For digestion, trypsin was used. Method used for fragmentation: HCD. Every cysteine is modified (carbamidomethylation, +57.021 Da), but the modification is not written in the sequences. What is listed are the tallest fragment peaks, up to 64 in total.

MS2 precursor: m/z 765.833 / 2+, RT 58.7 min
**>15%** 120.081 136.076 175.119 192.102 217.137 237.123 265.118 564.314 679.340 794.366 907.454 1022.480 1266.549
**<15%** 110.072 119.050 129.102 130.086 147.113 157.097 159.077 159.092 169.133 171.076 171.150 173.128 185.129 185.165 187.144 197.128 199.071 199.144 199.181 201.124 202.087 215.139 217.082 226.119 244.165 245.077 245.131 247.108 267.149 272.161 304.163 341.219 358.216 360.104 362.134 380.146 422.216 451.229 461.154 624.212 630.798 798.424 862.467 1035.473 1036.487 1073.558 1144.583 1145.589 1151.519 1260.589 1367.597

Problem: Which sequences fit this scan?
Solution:
1. YTDEDIDDLFER (prob. 99%)

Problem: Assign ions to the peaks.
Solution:
ion	m/z
Imm-F	120.08
Imm-Y	136.08
y1	175.12
TD-18 internal	199.07
TD internal	217.08
a2	237.12
DE internal	245.08
b2-18	247.11
b2	265.12
y2	304.16
DED internal	360.10
b3-18	362.13
b3	380.15
y3	451.23
TDED internal	461.15
y4	564.31
b5	624.21
y5	679.34
y6	794.37
y7	907.45
y8	1022.48
y9	1151.52
y10	1266.55
y11	1367.60

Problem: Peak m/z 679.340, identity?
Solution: For m/z 679.340, the assignment is y5: the last 5 residues (DLFER), charge 1+.

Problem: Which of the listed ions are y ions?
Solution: y1, y2, y3, y4, y5, y6, y7, y8, y9, y10 and y11.

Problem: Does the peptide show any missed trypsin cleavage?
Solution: No site was missed.